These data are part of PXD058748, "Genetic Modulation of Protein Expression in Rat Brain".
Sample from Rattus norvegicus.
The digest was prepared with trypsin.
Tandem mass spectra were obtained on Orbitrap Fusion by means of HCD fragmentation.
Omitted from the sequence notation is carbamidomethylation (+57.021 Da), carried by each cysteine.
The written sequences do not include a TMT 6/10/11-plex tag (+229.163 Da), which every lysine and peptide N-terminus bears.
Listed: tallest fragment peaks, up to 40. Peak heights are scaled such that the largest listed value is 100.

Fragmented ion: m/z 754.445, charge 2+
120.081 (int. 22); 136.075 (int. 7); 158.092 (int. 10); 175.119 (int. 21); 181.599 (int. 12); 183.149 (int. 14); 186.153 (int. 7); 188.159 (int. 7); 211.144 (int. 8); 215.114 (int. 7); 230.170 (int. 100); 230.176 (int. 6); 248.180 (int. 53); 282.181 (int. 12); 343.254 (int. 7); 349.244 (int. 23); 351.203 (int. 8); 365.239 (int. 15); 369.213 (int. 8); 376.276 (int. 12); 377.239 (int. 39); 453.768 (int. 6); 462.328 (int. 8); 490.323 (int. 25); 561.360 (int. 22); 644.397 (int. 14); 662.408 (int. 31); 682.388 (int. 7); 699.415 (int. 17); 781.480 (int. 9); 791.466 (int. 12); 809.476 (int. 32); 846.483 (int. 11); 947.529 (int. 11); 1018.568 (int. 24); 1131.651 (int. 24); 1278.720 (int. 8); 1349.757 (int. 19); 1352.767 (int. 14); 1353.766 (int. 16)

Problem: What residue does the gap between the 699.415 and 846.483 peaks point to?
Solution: The spacing of 147.068 matches phenylalanine (F), whose residue mass is 147.068.

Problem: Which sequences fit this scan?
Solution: FLATFPLASVGR - 0.99

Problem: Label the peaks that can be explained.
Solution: 230.17 -> tag ion; 377.24 -> b1+; 809.48 -> b5+; 662.41 -> b4+; 490.32 -> b2+; 1018.57 -> y10+; 1131.65 -> y11+; 349.24 -> a1+; 120.08 -> Imm-F; 561.36 -> b3+; 175.12 -> y1+; 699.42 -> y7+; 183.15 -> internal PL-CO; 644.40 -> b4-H2O+; 791.47 -> b5-H2O+; 282.18 -> internal PLA; 947.53 -> y9+; 846.48 -> y8+; 158.09 -> y1-NH3+; 781.48 -> a5+; 369.21 -> internal PLAS; 211.14 -> internal PL; 462.33 -> a2+; 215.11 -> y2-NH3+; 682.39 -> y7-NH3+